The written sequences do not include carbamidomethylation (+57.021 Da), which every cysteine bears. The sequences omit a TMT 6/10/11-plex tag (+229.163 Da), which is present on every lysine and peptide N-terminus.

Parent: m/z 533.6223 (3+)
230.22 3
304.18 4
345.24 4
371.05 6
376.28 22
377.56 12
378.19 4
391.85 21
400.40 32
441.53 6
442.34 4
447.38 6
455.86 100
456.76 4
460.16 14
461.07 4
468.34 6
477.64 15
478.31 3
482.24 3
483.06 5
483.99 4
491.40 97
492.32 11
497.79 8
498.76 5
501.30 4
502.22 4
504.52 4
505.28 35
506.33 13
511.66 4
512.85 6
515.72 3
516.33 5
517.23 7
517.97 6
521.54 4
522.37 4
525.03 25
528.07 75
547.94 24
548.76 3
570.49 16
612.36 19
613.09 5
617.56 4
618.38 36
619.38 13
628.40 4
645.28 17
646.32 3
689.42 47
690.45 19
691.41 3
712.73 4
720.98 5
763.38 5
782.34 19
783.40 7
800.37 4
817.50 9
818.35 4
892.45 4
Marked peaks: 376.28 (y(1) +K), 505.28 (y(2) +E), 618.38 (y(3) +L), 689.42 (y(4) +A), 817.50 (y(5) +Q), 477.64 (y(6)^2 +H), 570.49 (y(8)^2 +GQ), 460.16 (b(2) +DD), 517.23 (b(3) +G), 645.28 (b(4) +Q), 782.34 (b(5) +H), 391.85 (b(5)^2), 455.86 (b(6)^2 +Q), 491.40 (b(7)^2 +A), 547.94 (b(8)^2 +L), 612.36 (b(9)^2 +E), 400.40 (y(5)-H2O^2), 461.07 (b(2) isotope), 506.33 (y(2) isotope), 619.38 (y(3) isotope), 646.32 (b(4) isotope), 690.45 (y(4) isotope), 783.40 (b(5) isotope), 818.35 (y(5) isotope)
What it could be:
1) DDGQHQALEK (99%)
Mods: only the fixed ones; Formula: C62[13C]8H113N17[15N]2O23; Calculated mass: 1597.8466 Da; Mass error: -0.9 ppm; Cleavages seen: 8 of 9; Measured neutral mass: 1597.845 Da; Order not fixed by the main ion series: D1-D2

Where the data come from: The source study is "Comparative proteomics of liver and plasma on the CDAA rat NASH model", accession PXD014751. The sample derives from Rattus norvegicus. Experimental condition: strain: Han Wistar (RjHan:WI); time: 12 weeks on diet; diet: CDAA and CSAA animals mixed in one TMT plex. The sample was digested using trypsin. How were the spectra acquired? On Orbitrap Fusion Lumos, using CID. Low-resolution MS/MS; allow 0.5 m/z on fragment masses.